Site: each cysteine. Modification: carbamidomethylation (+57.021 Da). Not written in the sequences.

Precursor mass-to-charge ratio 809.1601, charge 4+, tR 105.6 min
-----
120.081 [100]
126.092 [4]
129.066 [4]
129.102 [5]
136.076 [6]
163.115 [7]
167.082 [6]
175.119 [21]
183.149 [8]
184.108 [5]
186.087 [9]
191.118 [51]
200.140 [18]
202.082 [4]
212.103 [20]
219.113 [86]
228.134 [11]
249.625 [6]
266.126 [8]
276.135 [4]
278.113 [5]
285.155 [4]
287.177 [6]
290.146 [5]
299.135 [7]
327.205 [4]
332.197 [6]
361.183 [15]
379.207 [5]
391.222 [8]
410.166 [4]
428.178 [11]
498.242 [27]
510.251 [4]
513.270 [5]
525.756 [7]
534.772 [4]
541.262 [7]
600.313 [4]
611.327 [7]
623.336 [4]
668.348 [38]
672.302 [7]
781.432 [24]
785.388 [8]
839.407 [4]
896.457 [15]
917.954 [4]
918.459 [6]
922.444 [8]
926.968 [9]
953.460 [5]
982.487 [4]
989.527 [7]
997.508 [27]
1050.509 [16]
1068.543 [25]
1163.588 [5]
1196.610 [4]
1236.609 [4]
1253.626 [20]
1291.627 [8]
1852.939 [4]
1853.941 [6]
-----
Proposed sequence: FALPNSEIMIHQPLGGFQGQATDIGIHADR
Chance of being right: 99%
Modifications: none
Molecular formula: C143H221N41O43S
Monoisotopic mass: 3232.6088 Da
Precursor mass error: +0.8 ppm
Explained intensity: 79%
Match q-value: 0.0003
Order not fixed by the main ion series: F1-A2, P4-H11, Q12-G16, Q18-G19
Interpreted peaks: 120.081 [F immonium], 175.119 [y1], 184.108 [int PN-CO], 186.087 [int QG], 191.118 [a2], 202.082 [int NS], 212.103 [int PN], 219.113 [b2], 228.134 [int LGG], 249.625 [y4(2+)], 266.126 [int HQ], 276.135 [int FQ], 290.146 [y2], 299.135 [int PNS], 332.197 [b3], 361.183 [y3], 379.207 [int IHQ], 391.222 [y7(2+)], 428.178 [int PNSE], 498.242 [y4], 510.251 [y14(3+)], 534.772 [y10(2+)], 541.262 [int PNSEI], 600.313 [int PLGGFQ], 611.327 [y5], 668.348 [y6], 672.302 [int PNSEIM], 781.432 [y7], 896.457 [y8], 918.459 [b17-NH3(2+)], 926.968 [b17(2+)], 982.487 [b18-NH3(2+)], 997.508 [y9], 1068.543 [y10], 1196.610 [y11], 1236.609 [b11-NH3], 1253.626 [b11], 1852.939 [b17], 1853.941 [b17 iso1]

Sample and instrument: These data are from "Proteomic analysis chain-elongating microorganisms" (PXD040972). Experimental condition: organism: Clostridium kluyveri-dominated enrichment culture; material: cell pellet; medium: mineral medium. Digestion: trypsin. The peptide ions were fragmented by HCD; the mass spectrometer was Q Exactive.